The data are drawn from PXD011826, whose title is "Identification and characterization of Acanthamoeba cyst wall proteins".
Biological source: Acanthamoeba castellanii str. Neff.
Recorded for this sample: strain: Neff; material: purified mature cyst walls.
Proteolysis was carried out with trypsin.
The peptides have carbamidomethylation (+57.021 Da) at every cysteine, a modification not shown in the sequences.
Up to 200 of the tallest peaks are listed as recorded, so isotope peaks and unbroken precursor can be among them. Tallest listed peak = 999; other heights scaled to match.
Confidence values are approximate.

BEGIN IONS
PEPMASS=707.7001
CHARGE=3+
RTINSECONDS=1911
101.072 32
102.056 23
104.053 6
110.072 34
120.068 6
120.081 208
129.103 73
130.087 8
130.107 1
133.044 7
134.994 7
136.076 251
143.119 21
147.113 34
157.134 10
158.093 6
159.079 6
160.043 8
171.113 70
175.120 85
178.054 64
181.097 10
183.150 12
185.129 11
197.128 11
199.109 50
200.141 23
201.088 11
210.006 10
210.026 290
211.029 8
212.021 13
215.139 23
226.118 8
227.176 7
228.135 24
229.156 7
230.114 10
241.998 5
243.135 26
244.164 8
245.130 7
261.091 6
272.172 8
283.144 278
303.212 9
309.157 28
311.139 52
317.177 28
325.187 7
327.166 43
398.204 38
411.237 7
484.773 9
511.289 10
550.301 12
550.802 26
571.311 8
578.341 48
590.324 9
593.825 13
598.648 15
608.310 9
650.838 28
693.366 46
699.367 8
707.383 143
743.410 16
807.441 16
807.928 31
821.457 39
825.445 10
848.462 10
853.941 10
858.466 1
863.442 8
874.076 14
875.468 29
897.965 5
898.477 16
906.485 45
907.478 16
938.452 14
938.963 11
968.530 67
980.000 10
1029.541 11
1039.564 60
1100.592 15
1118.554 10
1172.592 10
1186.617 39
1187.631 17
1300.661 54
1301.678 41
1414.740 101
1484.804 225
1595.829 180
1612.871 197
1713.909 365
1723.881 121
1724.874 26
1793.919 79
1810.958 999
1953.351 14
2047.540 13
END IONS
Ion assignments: 175.120 -> y1 +R, 303.212 -> y2 +K, 578.341 -> y4 +QF, 693.366 -> y5 +D, 821.457 -> y6 +K, 411.237 -> y6^2, 968.530 -> y7 +F, 484.773 -> y7^2, 1039.564 -> y8 +A, 1186.617 -> y9 +F, 593.825 -> y9^2, 650.838 -> y10^2 +N, 1484.804 -> y12 +AL, 1612.871 -> y13 +Q, 1713.909 -> y14 +T, 1810.958 -> y15 +P, 311.139 -> b2 +YF, 1300.661 -> b11, 158.093 -> y1-NH3, 511.289 -> y8-H2O^2, 1595.829 -> y13-NH3, 848.462 -> y14-H2O^2, 1793.919 -> y15-NH3, 283.144 -> a2, 157.134 -> internal AL-CO, 171.113 -> internal PT-CO, 181.097 -> internal PT-H2O, 185.129 -> internal AL, 199.109 -> internal PT, 200.141 -> internal LN-CO, 228.135 -> internal LN, 230.114 -> internal TQ, 245.130 -> internal FP, 309.157 -> internal PTQ-H2O, 327.166 -> internal PTQ, 398.204 -> internal PTQA, 101.072 -> Q immonium, 120.081 -> F immonium, 136.076 -> Y immonium, 1187.631 -> y9 isotope
Assignment: YFPTQALNFAFKDQFKR (99%)
Mods: none
Share of listed intensity explained: 70%
Bond coverage: 13 of 16
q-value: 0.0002
Protein match: ADP/ATP translocase (ACA1_128450, L8GUU6)
Position in protein: 87-103
Species: Acanthamoeba castellanii
Order not fixed by the main ion series: Y1-F2, A6-L7, Q14-F15